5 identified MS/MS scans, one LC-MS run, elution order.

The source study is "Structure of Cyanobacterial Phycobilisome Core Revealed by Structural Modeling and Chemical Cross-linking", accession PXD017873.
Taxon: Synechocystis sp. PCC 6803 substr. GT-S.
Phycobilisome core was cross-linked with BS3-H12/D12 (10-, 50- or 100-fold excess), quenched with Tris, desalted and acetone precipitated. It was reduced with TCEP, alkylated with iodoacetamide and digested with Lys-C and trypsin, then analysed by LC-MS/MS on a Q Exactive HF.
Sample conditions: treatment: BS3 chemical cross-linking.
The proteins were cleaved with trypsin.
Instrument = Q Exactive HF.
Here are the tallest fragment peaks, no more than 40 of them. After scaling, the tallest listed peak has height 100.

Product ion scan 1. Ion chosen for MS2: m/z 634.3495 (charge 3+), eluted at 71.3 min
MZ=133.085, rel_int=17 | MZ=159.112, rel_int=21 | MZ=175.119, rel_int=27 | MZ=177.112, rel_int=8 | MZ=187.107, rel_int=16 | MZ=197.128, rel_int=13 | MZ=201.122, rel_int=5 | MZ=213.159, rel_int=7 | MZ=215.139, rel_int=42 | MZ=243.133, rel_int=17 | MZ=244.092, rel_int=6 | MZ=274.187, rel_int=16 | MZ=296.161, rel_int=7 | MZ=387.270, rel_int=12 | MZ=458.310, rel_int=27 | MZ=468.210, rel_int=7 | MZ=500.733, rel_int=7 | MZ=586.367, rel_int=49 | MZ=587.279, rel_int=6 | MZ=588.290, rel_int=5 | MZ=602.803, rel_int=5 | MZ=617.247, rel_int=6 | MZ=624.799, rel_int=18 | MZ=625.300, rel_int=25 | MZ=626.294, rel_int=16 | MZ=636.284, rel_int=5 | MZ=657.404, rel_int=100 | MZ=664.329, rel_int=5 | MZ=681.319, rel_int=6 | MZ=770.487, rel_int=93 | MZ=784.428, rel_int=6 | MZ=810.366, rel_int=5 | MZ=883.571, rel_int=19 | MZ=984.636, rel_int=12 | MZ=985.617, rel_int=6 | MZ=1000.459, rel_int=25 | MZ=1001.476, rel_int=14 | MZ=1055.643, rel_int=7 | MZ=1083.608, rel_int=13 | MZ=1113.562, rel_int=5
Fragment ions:
ion	m/z
y1	175.12
internal LV	213.16
a2	215.14
b2	243.13
internal AGD	244.09
y2	274.19
b3-H2O	296.16
y3	387.27
y4	458.31
b5-H2O	468.21
y5	586.37
y6	657.40
y7	770.49
y8	883.57
b11-H2O	1000.46
Sequences that fit: {"EIAGDGTTTATIIAQALVR": "99%"}

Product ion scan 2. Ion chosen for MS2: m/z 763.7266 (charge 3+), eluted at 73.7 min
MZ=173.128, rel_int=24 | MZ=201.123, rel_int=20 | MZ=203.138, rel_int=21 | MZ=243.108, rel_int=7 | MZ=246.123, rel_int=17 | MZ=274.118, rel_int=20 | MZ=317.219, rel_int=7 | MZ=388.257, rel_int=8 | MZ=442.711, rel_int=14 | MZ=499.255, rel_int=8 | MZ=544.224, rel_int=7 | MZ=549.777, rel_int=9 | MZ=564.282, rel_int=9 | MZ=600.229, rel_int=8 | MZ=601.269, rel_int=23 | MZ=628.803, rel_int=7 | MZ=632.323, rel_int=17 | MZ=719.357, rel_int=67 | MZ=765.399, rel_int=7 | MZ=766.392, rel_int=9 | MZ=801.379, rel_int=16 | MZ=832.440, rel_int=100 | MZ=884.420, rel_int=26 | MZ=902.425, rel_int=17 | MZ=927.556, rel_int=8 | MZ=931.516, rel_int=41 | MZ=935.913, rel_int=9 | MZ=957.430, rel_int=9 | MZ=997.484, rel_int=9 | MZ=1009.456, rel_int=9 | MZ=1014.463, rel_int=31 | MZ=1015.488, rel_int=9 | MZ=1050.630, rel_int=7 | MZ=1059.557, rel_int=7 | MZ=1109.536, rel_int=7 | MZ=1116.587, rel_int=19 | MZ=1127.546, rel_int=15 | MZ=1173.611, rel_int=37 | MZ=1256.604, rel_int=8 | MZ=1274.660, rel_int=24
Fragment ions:
ion	m/z
internal IS-CO	173.13
internal IS	201.12
internal GGQ	243.11
y3	317.22
y4	388.26
b5-NH3	600.23
y6	632.32
y7	719.36
b7	801.38
y8	832.44
b8-H2O	884.42
b8	902.43
y9	931.52
y10	1059.56
y11	1116.59
y12	1173.61
y13	1274.66
Sequences that fit: {"QMLEDIATLTGGQVISEDAGLK": "99%"}

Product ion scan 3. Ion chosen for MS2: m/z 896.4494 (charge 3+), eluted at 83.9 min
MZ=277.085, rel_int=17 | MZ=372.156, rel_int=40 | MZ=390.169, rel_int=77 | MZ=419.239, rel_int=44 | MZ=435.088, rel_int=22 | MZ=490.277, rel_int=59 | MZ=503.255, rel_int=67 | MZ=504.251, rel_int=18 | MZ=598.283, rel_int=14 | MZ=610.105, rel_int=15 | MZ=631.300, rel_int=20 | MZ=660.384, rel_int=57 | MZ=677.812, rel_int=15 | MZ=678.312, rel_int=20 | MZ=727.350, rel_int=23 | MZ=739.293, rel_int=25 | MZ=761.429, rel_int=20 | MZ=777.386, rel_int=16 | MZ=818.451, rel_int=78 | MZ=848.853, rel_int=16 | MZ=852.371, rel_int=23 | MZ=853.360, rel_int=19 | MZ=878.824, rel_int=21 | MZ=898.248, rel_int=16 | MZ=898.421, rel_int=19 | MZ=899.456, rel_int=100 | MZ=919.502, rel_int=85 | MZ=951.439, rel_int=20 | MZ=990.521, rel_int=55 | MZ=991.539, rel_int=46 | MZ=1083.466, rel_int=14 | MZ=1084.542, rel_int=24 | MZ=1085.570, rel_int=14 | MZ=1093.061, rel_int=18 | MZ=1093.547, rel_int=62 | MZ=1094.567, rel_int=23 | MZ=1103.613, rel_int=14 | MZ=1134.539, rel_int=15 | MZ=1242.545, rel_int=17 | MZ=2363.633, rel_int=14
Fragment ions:
ion	m/z
b2	277.09
b3-H2O	372.16
b3	390.17
y3	419.24
y4	490.28
b4	503.26
y6	660.38
y7	761.43
y8	818.45
y9	919.50
y10	990.52
y21-NH3++	1084.54
y21++	1093.06
y11	1103.61
Sequences that fit: {"EM(+15.99)LLPPDEDANIVMLATGTGIAPFR": "90%"}

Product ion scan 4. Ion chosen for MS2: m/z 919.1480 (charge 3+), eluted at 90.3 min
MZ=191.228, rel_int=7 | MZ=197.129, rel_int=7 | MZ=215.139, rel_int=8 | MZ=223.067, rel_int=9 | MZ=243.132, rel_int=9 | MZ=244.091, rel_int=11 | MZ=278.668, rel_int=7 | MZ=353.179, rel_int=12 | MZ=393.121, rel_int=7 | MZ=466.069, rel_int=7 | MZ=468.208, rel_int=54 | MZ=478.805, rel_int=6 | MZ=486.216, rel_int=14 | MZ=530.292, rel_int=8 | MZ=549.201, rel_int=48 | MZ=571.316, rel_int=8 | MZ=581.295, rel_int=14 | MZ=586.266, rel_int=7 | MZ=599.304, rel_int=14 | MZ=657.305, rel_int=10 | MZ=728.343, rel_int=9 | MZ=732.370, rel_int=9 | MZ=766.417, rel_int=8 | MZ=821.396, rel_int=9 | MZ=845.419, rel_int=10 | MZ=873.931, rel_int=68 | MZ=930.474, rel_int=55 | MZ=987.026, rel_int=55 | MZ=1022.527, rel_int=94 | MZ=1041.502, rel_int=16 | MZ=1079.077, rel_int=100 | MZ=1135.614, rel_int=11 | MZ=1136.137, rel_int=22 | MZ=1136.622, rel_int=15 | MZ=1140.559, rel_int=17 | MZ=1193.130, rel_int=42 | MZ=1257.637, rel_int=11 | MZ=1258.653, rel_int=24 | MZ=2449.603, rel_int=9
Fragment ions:
ion	m/z
a2	215.14
b2	243.13
internal QD	244.09
b3-H2O	353.18
b4-H2O	468.21
b4	486.22
b5-H2O	581.30
b5	599.30
y14++	845.42
y15++	873.93
y16++	930.47
y17++	987.03
y18++	1022.53
y19++	1079.08
y20++	1135.61
y21++	1193.13
Sequences that fit: {"ELQDIIAILGLDELSEEDRLTVDR": "90%"}

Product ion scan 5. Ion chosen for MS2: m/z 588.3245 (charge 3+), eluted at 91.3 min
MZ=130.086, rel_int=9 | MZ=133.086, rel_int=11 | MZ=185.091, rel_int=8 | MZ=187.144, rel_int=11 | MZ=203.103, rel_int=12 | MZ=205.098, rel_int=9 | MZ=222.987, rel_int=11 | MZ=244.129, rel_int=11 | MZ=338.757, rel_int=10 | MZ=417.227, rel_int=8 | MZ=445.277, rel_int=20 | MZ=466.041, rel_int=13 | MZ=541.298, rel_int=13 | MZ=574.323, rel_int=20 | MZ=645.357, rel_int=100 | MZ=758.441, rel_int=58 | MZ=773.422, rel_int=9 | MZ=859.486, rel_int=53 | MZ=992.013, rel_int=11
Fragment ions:
ion	m/z
y1-NH3	130.09
b2-H2O	185.09
b2	203.10
internal TAA	244.13
b4	417.23
y5	445.28
b6-H2O	541.30
y6	574.32
y7	645.36
y8	758.44
y9	859.49
Sequences that fit: {"TTLTAAITMTLAELGGAK": "90%"}